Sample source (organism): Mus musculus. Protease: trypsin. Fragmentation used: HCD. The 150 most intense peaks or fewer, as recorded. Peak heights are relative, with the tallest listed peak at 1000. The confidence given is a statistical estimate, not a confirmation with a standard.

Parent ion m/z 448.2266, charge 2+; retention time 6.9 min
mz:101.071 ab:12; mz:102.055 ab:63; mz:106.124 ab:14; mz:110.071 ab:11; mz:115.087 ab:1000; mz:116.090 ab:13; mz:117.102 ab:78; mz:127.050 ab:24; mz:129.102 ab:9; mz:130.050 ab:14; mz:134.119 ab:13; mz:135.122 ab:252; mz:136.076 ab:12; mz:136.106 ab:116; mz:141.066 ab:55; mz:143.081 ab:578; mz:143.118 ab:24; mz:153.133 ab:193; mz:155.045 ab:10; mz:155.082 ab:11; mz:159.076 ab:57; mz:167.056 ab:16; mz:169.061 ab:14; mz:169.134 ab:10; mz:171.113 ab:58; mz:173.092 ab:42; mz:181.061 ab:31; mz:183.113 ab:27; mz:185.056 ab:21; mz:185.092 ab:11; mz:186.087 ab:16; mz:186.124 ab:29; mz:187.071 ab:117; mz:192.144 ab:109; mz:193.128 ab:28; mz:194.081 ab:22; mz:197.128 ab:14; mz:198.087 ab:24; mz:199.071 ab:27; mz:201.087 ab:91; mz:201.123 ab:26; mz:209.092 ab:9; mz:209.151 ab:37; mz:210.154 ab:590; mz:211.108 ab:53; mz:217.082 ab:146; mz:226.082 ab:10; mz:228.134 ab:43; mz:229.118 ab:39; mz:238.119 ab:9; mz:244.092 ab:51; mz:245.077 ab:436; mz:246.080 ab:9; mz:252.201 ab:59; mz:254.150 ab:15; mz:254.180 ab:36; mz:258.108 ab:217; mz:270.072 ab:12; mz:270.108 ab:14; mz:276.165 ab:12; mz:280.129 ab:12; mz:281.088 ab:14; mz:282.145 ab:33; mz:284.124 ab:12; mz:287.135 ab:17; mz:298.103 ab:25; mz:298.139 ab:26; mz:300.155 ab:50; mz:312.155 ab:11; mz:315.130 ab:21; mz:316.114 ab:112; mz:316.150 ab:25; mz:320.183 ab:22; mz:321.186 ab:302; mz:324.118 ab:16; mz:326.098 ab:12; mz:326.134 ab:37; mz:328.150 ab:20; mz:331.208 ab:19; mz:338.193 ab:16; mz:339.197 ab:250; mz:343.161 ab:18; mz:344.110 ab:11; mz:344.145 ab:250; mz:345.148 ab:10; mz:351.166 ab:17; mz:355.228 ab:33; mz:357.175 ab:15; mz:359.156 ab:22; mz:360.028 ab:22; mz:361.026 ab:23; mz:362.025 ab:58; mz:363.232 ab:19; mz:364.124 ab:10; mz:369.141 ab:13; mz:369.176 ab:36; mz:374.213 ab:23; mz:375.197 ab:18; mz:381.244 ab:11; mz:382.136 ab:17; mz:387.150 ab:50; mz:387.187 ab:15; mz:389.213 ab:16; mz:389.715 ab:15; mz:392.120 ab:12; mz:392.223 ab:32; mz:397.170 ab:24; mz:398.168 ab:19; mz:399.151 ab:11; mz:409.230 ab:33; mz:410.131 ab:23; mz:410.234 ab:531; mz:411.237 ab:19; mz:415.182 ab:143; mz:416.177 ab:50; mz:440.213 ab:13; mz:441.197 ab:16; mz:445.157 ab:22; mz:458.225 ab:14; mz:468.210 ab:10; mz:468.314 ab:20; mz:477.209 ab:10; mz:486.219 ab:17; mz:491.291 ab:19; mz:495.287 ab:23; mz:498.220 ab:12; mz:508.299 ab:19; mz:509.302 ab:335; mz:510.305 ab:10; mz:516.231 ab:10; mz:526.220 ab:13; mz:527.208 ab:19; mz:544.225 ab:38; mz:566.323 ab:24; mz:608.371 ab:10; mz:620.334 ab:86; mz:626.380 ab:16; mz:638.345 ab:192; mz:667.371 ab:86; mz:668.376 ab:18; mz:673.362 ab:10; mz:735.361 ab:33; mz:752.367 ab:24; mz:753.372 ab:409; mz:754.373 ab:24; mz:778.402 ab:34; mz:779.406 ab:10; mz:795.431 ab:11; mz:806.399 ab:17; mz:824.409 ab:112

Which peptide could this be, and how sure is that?
AADEVAEGK[Label:13C(6)], 0.99

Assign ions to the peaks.
102.06 Imm-E | 115.09 a2 | 116.09 a2+i | 135.12 y1-H2O | 136.11 y1-NH3 | 143.08 b2 | 143.12 VA-CO internal | 153.13 y1 | 159.08 AD-CO internal | 171.11 VA internal | 173.09 AE-CO internal | 187.07 AD internal | 192.14 y2-H2O | 193.13 y2-NH3 | 201.09 AE internal | 201.12 EV-CO internal | 210.15 y2 | 211.11 EV-H2O internal | 217.08 DE-CO internal | 229.12 EV internal | 245.08 DE internal | 246.08 DE internal+i | 258.11 b3 | 282.15 EVA-H2O internal | 298.10 ADE-H2O internal | 300.16 EVA internal | 316.11 ADE internal | 321.19 y3-H2O | 326.13 DEV-H2O internal | 339.20 y3 | 344.15 DEV internal | 345.15 DEV internal+i | 357.18 VAEG internal | 359.16 a4 | 369.14 b4-H2O | 387.15 b4 | 392.22 y4-H2O | 410.23 y4 | 411.24 y4+i | 415.18 ADEV internal | 458.23 a5 | 468.21 b5-H2O | 486.22 b5 | 491.29 y5-H2O | 509.30 y5 | 510.31 y5+i | 620.33 y6-H2O | 638.35 y6 | 735.36 y7-H2O | 753.37 y7 | 754.37 y7+i | 806.40 y8-H2O | 824.41 y8

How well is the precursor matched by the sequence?
The calculated value is m/z 448.2268, and the resulting error is -0.4 ppm.

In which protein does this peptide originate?
Fumarate hydratase, mitochondrial (Fh, P97807), residues 120 to 128.